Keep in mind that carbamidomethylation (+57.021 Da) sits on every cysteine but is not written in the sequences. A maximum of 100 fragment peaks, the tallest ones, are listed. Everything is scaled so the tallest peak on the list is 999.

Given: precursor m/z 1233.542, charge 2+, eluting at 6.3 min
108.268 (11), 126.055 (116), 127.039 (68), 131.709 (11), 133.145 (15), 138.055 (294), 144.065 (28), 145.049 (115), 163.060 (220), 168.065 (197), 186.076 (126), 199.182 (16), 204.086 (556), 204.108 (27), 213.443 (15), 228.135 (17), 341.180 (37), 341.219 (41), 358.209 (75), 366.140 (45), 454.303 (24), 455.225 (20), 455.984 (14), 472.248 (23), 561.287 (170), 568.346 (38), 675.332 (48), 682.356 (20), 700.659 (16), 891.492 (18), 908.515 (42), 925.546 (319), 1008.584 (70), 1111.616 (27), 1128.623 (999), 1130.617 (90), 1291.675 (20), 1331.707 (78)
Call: LLNINPN(HexNAc2Hex7)K
Estimated confidence: 0.90
Lower-ranked matches: -
Calculated monoisotopic mass: 2465.0678 Da
Intensity explained: 73%
Cleavages seen: 3 of 7
Neutral mass: 2465.069 Da
Fragment assignments: 138.06: oxonium HexNAc fragment, 144.07: oxonium HexNAc fragment, 168.07: oxonium HexNAc-2H2O, 186.08: oxonium HexNAc-H2O, 199.18: a2, 204.09: oxonium HexNAc, 228.14: int LN, 341.18: y3-NH3, 341.22: b3, 358.21: y3, 366.14: oxonium HexHexNAc, 454.30: b4, 455.23: y4-NH3, 472.25: y4, 568.35: b5, 682.36: y6-NH3, 925.55: Y0, 1128.62: Y1, 1331.71: Y2

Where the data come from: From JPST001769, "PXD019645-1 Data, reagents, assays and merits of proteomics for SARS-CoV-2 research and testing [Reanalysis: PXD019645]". Enzyme: trypsin. Mass spectrometer used: Orbitrap Fusion Lumos.